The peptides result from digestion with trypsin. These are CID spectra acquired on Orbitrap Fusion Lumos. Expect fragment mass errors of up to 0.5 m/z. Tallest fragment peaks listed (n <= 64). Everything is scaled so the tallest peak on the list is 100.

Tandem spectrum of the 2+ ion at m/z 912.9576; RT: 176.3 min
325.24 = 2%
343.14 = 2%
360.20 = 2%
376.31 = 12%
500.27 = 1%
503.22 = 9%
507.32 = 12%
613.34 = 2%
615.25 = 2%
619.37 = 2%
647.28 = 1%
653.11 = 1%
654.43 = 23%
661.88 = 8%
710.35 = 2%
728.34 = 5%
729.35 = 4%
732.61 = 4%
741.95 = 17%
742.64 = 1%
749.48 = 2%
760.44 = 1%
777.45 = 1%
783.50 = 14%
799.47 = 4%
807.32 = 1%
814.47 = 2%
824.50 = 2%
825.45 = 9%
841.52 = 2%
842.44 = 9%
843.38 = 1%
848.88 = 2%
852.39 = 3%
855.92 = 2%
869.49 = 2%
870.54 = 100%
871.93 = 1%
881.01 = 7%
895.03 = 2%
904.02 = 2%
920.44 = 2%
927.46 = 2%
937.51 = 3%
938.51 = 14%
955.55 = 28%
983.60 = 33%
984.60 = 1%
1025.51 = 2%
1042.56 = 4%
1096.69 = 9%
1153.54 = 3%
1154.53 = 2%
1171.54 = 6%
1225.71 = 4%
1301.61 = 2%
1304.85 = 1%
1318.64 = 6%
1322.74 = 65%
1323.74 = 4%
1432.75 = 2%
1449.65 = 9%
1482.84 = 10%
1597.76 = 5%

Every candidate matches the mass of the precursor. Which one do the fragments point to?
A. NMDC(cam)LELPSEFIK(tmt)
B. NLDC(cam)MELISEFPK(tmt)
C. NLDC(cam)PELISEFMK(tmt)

C fits best. Ion types: b and y; matched: 7 for A, 12 for B and 25 for C.

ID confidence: near certain
Assigned peaks:
m/z 870.54: y5
m/z 1322.74: y9
m/z 983.60: y6
m/z 955.55: b8
m/z 654.43: y3
m/z 741.95: y10++
m/z 938.51: b8-NH3
m/z 783.50: y4
m/z 507.32: y2
m/z 376.31: y1
m/z 1482.84: y10
m/z 1096.69: y7
m/z 842.44: b7
m/z 1449.65: b12
m/z 825.45: b7-NH3
m/z 503.22: b4
m/z 661.88: y9++
m/z 1318.64: b11
m/z 1171.54: b10
m/z 1597.76: y11
m/z 799.47: y11++
m/z 729.35: b6
m/z 1042.56: b9
m/z 1323.74: y9 13C
m/z 1225.71: y8
m/z 1153.54: b10-H2O
m/z 852.39: y5-H2O
m/z 937.51: b8-H2O
m/z 855.92: y12++
m/z 1432.75: b12-NH3
m/z 325.24: b3-H2O
m/z 984.60: y6 13C
m/z 843.38: b7 13C